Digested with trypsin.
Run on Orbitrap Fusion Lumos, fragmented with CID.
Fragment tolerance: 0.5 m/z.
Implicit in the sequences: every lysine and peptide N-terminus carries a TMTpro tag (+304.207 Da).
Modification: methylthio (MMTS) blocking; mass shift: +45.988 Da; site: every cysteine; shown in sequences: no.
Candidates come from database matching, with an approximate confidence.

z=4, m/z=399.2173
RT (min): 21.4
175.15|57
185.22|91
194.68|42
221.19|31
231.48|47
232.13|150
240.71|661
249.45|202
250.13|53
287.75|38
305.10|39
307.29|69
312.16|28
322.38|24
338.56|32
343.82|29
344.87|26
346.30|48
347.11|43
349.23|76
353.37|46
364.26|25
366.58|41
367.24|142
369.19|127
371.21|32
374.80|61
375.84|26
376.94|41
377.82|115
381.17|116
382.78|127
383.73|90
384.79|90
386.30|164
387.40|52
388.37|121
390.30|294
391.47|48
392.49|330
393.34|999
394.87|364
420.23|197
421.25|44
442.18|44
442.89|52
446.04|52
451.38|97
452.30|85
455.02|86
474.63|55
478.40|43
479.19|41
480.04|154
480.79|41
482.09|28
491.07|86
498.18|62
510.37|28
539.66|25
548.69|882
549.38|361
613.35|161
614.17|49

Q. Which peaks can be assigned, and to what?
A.
m/z 175.15: y1 +R
m/z 232.13: y2 +G
m/z 369.19: y3 +H
m/z 185.22: y3 2+
m/z 498.18: y4 +E
m/z 392.49: y7 3+ +EKD
m/z 420.23: b1 +D
m/z 548.69: b4 2+ +EKD
m/z 613.35: y5 or b5 2+
m/z 394.87: p-H2O 4+
m/z 421.25: b1 isotope

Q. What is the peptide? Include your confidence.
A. DEKDEHGR (99%)

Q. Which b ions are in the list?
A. b1 and b4.

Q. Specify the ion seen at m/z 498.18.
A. The signal at m/z 498.18 corresponds to y4, namely the last 4 residues (EHGR), charge 1+.

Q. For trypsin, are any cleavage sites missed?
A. 1 altogether: after K3.